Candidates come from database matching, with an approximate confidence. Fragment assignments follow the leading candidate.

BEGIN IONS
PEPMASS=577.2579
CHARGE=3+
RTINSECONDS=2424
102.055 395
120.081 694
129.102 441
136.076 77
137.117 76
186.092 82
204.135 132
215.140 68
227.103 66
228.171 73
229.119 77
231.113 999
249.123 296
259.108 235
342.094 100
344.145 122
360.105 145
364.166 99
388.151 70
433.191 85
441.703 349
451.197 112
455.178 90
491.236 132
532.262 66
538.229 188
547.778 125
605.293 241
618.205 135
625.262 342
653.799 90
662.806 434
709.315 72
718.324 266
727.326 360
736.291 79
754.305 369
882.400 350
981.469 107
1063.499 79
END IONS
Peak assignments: 204.135 [y2 +GK], 364.166 [y3 +C[Carbamidomethyl]], 451.197 [y4 +S], 538.229 [y5 +S], 625.262 [y6 +S], 754.305 [y7 +E], 882.400 [y8 +K], 441.703 [y8++], 981.469 [y9 +V], 491.236 [y9++], 547.778 [y10++ +L], 605.293 [y11++ +D], 662.806 [y12++ +D], 727.326 [y13++ +E], 129.102 [y1-H2O], 433.191 [y4-H2O], 736.291 [y7-H2O], 653.799 [y12-H2O++], 718.324 [y13-H2O++], 259.108 [b2-H2O], 388.151 [b3-H2O], 618.205 [b5-H2O], 102.055 [a1], 249.123 [a2], 228.171 [VK internal], 229.119 [DL internal], 342.094 [EDD-H2O internal], 344.145 [DDL internal], 360.105 [EDD internal], 120.081 [imm F]
Suggested sequence: EFEDDLVKESSSC[Carbamidomethyl]GK
Confidence: very high, 99%
Molecular formula: C71H112N18O30S
Error: +0.4 ppm
Cleavages seen: 12 of 14
Organism: Homo sapiens
Stretches of unproven order: E1-F2, G14-K15

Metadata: Sample source (organism): Homo sapiens. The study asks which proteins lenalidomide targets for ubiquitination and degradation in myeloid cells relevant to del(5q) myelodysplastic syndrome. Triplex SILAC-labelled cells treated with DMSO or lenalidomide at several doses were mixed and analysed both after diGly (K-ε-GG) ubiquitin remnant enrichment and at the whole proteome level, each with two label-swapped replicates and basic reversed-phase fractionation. Conditions of this sample: extract: whole proteome; method: triplex SILAC (light/medium/heavy), basic reversed-phase fractionation, Q Exactive; silac mix: light DMSO, medium lenalidomide 1 uM, heavy lenalidomide 10 uM; fraction: 07. Proteins were digested with trypsin. Fragmentation by HCD.